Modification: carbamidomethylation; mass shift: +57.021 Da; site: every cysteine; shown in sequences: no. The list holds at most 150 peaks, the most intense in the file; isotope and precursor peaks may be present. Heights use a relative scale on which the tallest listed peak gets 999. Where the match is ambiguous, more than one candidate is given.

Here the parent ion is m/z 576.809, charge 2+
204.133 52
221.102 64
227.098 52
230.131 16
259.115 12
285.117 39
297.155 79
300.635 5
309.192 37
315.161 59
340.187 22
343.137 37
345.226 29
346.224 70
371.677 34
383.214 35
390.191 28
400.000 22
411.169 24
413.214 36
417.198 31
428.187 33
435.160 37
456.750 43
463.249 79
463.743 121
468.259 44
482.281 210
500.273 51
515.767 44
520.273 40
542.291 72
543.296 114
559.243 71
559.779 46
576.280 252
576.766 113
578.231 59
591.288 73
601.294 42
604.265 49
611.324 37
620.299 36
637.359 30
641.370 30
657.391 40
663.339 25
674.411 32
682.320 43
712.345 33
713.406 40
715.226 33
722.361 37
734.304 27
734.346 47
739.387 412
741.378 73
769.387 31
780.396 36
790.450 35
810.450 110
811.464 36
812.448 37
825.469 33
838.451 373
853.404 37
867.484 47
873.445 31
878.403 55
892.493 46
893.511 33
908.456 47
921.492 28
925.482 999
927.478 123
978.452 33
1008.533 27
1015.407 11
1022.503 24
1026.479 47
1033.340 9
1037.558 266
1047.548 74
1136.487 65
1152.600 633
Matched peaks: 345.23 y3 +GIR | 482.28 y4 +H | 611.32 y5 +E | 739.39 y6 +Q | 838.45 y7 +V | 925.48 y8 +S | 463.25 y8++ | 315.16 b3 +NIS | 542.29 b5 +VQ | 722.36 y6-NH3 | 908.46 y8-NH3 | 297.16 b3-H2O
Hits: {"NISVQEHGIR": "99%"}
PTMs: none
Intensity explained: 36%
Bond coverage: 6 of 9
Protein: Isoform 7 of Septin-4 (Septin4, P28661-7)
Measured neutral mass: 1151.603 Da

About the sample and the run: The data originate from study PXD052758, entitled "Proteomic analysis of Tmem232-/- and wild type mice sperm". The biological material was derived from Mus musculus. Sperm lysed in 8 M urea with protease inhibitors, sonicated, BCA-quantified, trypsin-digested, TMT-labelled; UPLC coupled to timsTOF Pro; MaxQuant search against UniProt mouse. Experimental condition: material: sperm from caudal epididymis; time: 8 weeks old; multiplexed genotypes: Tmem232 knockout and wild type. Protein digestion was performed with trypsin. Instrument: timsTOF Pro. These are deconvoluted peaks, so an ion of higher charge, the precursor included, can appear at its 1+ m/z.